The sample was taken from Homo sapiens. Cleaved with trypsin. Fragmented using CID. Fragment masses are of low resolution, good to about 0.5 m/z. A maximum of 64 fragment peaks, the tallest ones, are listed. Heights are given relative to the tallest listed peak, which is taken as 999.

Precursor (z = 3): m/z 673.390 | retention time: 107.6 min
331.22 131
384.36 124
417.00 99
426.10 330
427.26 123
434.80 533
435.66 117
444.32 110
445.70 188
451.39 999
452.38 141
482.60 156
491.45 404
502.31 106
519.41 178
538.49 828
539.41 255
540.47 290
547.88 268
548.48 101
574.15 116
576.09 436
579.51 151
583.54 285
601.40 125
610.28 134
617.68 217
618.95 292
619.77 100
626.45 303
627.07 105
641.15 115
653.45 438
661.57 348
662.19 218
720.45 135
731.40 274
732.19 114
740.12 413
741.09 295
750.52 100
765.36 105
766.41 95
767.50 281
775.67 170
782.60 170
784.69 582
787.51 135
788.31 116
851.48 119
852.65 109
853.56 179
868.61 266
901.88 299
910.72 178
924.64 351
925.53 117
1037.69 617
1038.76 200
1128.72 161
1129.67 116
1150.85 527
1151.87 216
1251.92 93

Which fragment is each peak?
m/z 451.39: y1
m/z 538.49: y2
m/z 653.45: y3
m/z 767.50: y4
m/z 384.36: y4++
m/z 868.61: y5
m/z 434.80: y5++
m/z 491.45: y6++
m/z 583.54: y8++
m/z 618.95: y9++
m/z 740.12: y11++
m/z 910.72: y14++
m/z 540.47: b5
m/z 782.60: b7
m/z 853.56: b8
m/z 924.64: b9
m/z 1037.69: b10
m/z 519.41: b10++
m/z 1150.85: b11
m/z 576.09: b11++
m/z 1251.92: b12
m/z 626.45: b12++
m/z 784.69: b15++
m/z 750.52: y4-NH3
m/z 617.68: b12-H2O++
m/z 775.67: b15-H2O++
m/z 452.38: y1 isotope
m/z 539.41: y2 isotope
m/z 925.53: b9 isotope
m/z 1038.76: b10 isotope
m/z 1151.87: b11 isotope

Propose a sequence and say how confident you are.
VVDLLNQAALITNDSK(tmtpro) (0.99)